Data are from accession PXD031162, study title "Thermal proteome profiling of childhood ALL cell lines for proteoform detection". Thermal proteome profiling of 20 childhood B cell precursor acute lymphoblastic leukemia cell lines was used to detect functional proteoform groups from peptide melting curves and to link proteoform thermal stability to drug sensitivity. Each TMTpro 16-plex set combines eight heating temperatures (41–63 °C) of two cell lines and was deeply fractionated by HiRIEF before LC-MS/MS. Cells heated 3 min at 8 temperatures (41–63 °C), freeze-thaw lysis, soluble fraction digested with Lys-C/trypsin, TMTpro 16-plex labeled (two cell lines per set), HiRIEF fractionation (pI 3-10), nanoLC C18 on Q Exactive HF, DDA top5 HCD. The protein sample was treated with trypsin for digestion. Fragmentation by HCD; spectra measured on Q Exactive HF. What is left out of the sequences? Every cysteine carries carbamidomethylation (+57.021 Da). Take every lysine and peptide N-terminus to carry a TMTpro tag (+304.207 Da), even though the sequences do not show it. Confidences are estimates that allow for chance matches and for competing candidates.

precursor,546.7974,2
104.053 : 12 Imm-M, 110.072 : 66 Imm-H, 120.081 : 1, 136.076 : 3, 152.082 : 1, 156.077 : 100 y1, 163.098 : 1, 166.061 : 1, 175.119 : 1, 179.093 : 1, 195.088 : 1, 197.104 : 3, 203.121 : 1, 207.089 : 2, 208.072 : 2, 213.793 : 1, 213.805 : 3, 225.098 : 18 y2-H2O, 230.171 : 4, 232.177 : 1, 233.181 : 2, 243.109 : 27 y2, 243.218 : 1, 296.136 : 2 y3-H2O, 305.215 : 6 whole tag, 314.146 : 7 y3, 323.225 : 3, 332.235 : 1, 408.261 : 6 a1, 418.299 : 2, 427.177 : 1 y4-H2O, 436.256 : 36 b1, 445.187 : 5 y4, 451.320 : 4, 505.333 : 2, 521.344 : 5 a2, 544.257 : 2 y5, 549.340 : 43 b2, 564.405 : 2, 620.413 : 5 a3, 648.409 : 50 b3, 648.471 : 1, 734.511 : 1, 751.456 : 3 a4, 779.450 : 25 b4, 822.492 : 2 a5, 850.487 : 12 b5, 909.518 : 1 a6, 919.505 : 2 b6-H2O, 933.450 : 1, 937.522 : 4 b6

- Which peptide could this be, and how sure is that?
  MIVMASH [almost certain]

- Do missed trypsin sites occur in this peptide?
  Missed sites: 0.